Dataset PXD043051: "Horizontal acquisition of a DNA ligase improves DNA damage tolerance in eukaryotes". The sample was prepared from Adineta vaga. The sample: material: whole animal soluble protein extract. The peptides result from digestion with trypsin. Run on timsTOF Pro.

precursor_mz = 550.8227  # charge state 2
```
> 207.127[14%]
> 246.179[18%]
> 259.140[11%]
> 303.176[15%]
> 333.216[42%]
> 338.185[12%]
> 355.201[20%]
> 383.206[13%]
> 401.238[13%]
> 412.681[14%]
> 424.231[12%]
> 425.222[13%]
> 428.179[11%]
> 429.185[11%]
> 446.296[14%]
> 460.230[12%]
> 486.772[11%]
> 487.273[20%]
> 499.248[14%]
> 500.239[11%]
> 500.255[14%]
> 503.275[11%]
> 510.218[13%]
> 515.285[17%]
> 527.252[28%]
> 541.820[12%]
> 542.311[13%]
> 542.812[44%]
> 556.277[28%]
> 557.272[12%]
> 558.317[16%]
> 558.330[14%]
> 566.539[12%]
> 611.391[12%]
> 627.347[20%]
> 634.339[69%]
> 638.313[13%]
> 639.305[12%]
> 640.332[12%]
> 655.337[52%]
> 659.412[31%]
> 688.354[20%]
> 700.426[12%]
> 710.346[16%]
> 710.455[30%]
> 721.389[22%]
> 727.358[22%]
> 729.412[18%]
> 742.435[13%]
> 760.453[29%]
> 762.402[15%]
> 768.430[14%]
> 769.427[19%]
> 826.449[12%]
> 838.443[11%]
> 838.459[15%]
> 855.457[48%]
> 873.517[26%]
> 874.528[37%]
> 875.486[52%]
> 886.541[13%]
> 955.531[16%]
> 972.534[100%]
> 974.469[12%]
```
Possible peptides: {"KPDTNVLSVK": "almost certain, 99%"}
Modified residues: none
Elemental formula: C48H85N13O16
Matched intensity: 41%
Backbone bonds with an ion: 8 of 9
Stretches of unproven order: V9-K10
Annotation:
246.179: y2
333.216: y3
446.296: y4
659.412: y6
760.453: y7
875.486: y8
972.534: y9
486.772: y9^2+
556.277: b5
655.337: b6
768.430: b7
855.457: b8
742.435: y7-H2O
638.313: b6-NH3
838.443: b8-NH3
627.347: a6
541.820: prec-H2O^2+
542.311: prec-NH3^2+
428.179: internal-PDTN
640.332: internal-PDTNVL